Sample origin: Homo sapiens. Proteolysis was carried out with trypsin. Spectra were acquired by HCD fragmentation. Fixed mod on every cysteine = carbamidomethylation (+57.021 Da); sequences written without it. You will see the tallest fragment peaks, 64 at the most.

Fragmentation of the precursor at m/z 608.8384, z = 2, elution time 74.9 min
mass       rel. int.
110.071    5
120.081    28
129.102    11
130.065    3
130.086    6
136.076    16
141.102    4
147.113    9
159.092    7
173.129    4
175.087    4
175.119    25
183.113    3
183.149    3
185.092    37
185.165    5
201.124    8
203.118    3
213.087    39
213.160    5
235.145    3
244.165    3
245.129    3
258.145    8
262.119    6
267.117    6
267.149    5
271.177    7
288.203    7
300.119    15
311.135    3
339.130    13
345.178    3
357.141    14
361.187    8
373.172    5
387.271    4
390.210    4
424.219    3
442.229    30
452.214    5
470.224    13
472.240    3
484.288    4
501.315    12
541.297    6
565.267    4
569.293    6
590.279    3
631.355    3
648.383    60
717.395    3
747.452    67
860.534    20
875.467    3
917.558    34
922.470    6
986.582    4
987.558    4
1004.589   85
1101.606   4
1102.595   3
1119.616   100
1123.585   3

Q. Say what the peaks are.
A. 120.081 F immonium, 175.119 y1, 185.092 a2, 185.165 internal LV-CO, 213.087 b2, 213.160 internal LV, 258.145 internal SGL, 262.119 internal FN, 271.177 y2-NH3, 288.203 y2, 300.119 b3, 339.130 b4-H2O, 357.141 b4, 361.187 internal VFN, 373.172 internal DSGL, 387.271 y3, 442.229 a5, 452.214 b5-H2O, 470.224 b5, 484.288 y4-NH3, 501.315 y4, 541.297 a6, 569.293 b6, 631.355 y5-NH3, 648.383 y5, 747.452 y6, 860.534 y7, 917.558 y8, 986.582 y9-H2O, 987.558 y9-NH3, 1004.589 y9, 1101.606 y10-H2O, 1102.595 y10-NH3, 1119.616 y10

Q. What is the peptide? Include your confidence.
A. PDSGLVFNVLR
Probability correct: 0.99

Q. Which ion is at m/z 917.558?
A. For m/z 917.558, the assignment is y8: the last 8 residues (GLVFNVLR), charge 1+.

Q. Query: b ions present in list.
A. b2, b3, b4, b5 and b6.